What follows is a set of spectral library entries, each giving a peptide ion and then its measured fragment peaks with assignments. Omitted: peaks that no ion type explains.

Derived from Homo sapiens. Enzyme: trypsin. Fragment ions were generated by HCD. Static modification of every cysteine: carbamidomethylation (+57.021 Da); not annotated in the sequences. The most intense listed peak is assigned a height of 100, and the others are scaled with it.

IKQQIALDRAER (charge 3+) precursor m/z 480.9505
175.120, 28 (y1)
242.188, 7 (b2)
257.126, 4 (QQ internal)
266.155, 21 (y4^2+)
357.190, 4 (y3-H2O)
370.247, 4 (b3)
375.201, 10 (y3)
380.211, 3 (y6^2+)
415.730, 10 (y7^2+)
443.256, 23 (y11^3+)
472.273, 21 (y8^2+)
514.277, 7 (y4-NH3)
527.298, 7 (y9-H2O^2+)
527.791, 17 (y9-NH3^2+)
531.302, 13 (y4)
536.303, 27 (y9^2+)
591.327, 28 (y10-H2O^2+)
591.821, 76 (y10-NH3^2+)
600.332, 100 (y10^2+)
629.304, 7 (y5-NH3)
655.872, 3 (y11-NH3^2+)
664.378, 24 (y11^2+)
742.387, 6 (y6-NH3)
813.429, 9 (y7-NH3)
926.519, 5 (y8-NH3)
Posterior probability: 99%

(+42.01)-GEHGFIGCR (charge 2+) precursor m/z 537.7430
100.040, 2 (b1)
102.055, 8 (imm(E))
110.072, 100 (imm(H))
120.081, 3 (imm(F))
158.092, 2 (y1-NH3)
175.119, 8 (y1)
195.086, 5 (HG internal)
218.060, 3 (GC internal)
249.097, 4 (EH-H2O internal)
267.109, 4 (EH internal)
338.145, 20 (a3)
366.139, 20 (b3)
392.169, 11 (y3)
423.164, 16 (b4)
423.705, 22 (y7^2+)
488.228, 3 (y8^2+)
505.255, 16 (y4)
528.737, 9 (parent-H2O^2+)
570.229, 11 (b5)
652.326, 15 (y5)
709.342, 74 (y6)
846.404, 9 (y7)
Posterior probability: 99%

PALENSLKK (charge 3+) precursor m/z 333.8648
102.055, 28 (imm(E))
129.102, 100 (y1-H2O)
130.086, 21 (y1-NH3)
141.102, 53 (a2)
147.112, 50 (y1)
157.133, 88 (AL-CO internal)
169.097, 72 (b2)
185.128, 38 (AL internal)
215.139, 20 (LE-CO internal)
238.165, 14 (y4^2+)
242.186, 12 (LK internal)
243.135, 19 (LE internal)
257.197, 8 (y2-H2O)
258.181, 9 (y2-NH3)
275.207, 43 (y2)
282.181, 47 (b3)
327.862, 9 (parent-H2O^3+)
328.187, 18 (parent-NH3^3+)
331.124, 12 (ENS internal)
383.227, 6 (a4)
388.293, 23 (y3)
411.222, 31 (b4)
416.253, 29 (y7^2+)
442.764, 7 (y8-H2O^2+)
443.259, 8 (y8-NH3^2+)
451.767, 18 (y8^2+)
475.325, 42 (y4)
508.244, 8 (b5-NH3)
525.267, 12 (b5)
589.370, 33 (y5)
612.300, 9 (b6)
700.399, 15 (y6-H2O)
701.389, 30 (y6-NH3)
718.407, 68 (y6)
831.501, 12 (y7)
Posterior probability: 99%

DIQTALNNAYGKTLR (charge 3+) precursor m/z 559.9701
136.076, 11 (imm(Y))
173.093, 5 (TA internal)
175.120, 9 (y1)
201.124, 100 (a2)
212.104, 4 (QT-H2O internal)
228.134, 4 (LN internal)
229.119, 17 (b2)
230.114, 4 (QT internal)
357.180, 3 (b3)
389.250, 11 (y3)
461.760, 3 (y8^2+)
510.268, 9 (y9-NH3^2+)
518.783, 17 (y9^2+)
566.811, 5 (y10-NH3^2+)
574.370, 19 (y5)
575.320, 33 (y10^2+)
610.842, 30 (y11^2+)
661.365, 30 (y12^2+)
716.395, 11 (y13-H2O^2+)
716.887, 29 (y13-NH3^2+)
725.401, 18 (y13^2+)
737.434, 24 (y6)
808.466, 10 (y7)
922.515, 10 (y8)
1036.553, 16 (y9)
1149.629, 4 (y10)
Posterior probability: 99%